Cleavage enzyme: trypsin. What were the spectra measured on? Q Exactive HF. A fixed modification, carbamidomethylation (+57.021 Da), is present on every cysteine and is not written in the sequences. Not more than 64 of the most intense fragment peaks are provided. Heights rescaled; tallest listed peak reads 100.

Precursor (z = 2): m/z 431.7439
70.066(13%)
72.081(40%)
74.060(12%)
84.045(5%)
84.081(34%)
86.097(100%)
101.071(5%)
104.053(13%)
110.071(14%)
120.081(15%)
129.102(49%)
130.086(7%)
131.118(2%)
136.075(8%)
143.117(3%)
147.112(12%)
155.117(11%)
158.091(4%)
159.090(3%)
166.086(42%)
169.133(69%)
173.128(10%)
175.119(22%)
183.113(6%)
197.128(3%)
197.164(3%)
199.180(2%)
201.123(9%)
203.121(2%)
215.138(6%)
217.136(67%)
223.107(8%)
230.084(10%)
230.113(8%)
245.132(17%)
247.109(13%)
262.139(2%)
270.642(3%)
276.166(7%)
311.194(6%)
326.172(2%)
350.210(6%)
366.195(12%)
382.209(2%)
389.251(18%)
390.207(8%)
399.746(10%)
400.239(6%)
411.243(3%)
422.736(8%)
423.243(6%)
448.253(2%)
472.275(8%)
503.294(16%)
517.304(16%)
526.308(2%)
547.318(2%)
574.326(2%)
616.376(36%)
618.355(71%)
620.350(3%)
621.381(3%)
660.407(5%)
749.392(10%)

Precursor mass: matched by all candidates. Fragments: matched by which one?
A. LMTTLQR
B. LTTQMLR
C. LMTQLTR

C fits best. Matched b and y ions by option: 5 for A, 3 for B and 7 for C.

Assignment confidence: 99%
Peak annotations: 74.060 immonium T, 84.045 immonium Q-NH3, 86.097 immonium L/I, 101.071 immonium Q, 104.053 immonium M, 158.091 y1-NH3, 175.119 y1, 217.136 a2, 245.132 b2, 276.166 y2, 366.195 y6-H2O++, 389.251 y3, 422.736 p-H2O++, 517.304 y4, 618.355 y5, 749.392 y6